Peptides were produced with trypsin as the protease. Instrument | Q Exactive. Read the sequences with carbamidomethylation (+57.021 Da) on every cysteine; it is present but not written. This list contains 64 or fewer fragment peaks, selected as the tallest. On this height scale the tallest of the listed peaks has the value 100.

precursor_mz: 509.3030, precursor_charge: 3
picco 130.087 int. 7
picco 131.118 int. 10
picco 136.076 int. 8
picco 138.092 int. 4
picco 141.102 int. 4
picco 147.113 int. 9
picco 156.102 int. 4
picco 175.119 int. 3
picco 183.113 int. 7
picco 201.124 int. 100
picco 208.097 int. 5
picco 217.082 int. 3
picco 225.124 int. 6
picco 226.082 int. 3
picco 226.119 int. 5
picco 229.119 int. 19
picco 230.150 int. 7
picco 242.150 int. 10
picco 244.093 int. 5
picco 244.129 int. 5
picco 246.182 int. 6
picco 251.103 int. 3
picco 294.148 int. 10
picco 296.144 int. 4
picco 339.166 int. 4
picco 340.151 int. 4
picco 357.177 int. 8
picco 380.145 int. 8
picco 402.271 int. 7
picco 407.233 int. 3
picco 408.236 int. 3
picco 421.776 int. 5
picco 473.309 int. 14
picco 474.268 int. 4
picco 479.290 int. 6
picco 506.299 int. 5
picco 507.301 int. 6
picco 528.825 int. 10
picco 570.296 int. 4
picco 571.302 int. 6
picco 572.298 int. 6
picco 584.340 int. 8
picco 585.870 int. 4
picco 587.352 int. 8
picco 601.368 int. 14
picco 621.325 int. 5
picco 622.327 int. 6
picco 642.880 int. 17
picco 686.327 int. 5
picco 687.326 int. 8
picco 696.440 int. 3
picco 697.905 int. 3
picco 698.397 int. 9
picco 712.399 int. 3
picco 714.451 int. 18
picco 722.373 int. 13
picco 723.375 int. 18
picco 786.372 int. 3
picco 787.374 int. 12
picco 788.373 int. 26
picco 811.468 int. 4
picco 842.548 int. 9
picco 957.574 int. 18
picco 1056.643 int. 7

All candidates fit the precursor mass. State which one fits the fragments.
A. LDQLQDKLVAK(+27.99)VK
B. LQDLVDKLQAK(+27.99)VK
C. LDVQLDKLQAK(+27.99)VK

B fits best. Ion types: b and y; matched: 8 for A, 15 for B and 11 for C.

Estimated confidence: 90%
Peak assignments: {"130.087": "y1-NH3", "147.113": "y1", "225.124": "b2-NH3", "242.150": "b2", "246.182": "y2", "339.166": "b3-H2O", "340.151": "b3-NH3", "357.177": "b3", "402.271": "y3", "421.776": "y7^2", "473.309": "y4", "479.290": "y8^2", "528.825": "y9^2", "584.340": "y5-NH3", "601.368": "y5", "642.880": "y11^2", "697.905": "y12-H2O^2", "698.397": "y12-NH3^2", "714.451": "y6", "842.548": "y7", "957.574": "y8", "1056.643": "y9"}